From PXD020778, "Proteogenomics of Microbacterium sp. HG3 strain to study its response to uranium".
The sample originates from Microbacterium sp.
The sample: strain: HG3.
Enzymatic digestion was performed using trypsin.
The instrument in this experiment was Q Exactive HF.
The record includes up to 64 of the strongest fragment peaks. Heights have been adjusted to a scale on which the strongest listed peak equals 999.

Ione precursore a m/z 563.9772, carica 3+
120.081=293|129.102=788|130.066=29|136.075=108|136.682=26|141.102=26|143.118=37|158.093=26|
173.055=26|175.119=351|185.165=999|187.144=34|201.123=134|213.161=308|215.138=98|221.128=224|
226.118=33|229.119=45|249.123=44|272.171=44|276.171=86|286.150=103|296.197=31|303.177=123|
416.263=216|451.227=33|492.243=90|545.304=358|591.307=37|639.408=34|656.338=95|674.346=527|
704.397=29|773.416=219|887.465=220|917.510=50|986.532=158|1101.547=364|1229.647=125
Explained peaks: 175.119 is y1, 303.177 is y2, 416.263 is y3, 545.304 is y4, 674.346 is y5, 773.416 is y6, 887.465 is y7, 986.532 is y8, 1101.547 is y9, 1229.647 is y10, 213.161 is b2, 704.397 is b6, 917.510 is b8, 158.093 is y1-NH3, 286.150 is y2-NH3, 656.338 is y5-H2O, 296.197 is b3-H2O, 185.165 is a2, 187.144 is internal LT-CO, 201.123 is internal VE-CO, 215.138 is internal LT, 221.128 is internal TF-CO, 229.119 is internal VE, 249.123 is internal TF, 276.171 is internal FK, 492.243 is internal TFKD, 120.081 is imm F
Best match: VLTFKDVNVEELQR
ID confidence: near certain, 99%
Elemental formula: C75H124N20O24
Precursor mass error: +0.0 ppm
Bond coverage: 11 of 13
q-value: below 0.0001
Stretches of unproven order: V1-L2, T3-F4